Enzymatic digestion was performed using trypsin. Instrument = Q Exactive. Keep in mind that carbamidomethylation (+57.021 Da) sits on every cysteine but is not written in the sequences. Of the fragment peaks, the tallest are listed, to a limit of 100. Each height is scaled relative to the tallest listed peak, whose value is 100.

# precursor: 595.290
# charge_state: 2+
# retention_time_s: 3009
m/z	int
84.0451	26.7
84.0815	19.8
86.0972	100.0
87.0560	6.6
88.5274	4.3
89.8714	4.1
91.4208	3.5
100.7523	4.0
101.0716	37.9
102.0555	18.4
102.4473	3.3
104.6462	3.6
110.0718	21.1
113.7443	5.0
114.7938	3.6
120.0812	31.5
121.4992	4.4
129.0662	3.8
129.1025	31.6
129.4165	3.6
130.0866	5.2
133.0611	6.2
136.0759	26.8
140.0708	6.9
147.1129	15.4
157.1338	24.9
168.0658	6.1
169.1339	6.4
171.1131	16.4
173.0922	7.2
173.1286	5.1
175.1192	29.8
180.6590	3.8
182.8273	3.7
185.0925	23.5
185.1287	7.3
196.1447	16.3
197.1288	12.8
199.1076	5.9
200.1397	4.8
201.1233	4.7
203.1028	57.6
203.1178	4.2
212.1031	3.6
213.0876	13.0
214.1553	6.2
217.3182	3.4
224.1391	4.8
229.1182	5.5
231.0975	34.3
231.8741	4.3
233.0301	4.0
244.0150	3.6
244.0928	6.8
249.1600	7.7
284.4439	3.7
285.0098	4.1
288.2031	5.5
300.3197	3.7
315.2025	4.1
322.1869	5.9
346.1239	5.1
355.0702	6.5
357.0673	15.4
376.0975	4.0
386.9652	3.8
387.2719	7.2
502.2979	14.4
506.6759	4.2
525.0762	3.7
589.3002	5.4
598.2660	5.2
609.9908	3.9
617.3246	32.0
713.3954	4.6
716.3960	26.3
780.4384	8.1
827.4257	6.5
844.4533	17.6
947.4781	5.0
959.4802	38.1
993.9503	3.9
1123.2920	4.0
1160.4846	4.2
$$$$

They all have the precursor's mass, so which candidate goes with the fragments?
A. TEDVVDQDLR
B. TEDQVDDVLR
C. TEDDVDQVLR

B
Matches among the b and y ions: 6 for A, 10 for B and 7 for C.

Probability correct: 0.99
Peak annotations: Imm-E-H2O (84.05); Imm-L/I (86.10); Imm-Q (101.07); Imm-E (102.06); y1 (175.12); a2 (203.10); b2-H2O (213.09); b2 (231.10); y2 (288.20); b3 (346.12); y3 (387.27); y4 (502.30); y5 (617.32); y6 (716.40); y7-NH3 (827.43); y7 (844.45); y8 (959.48)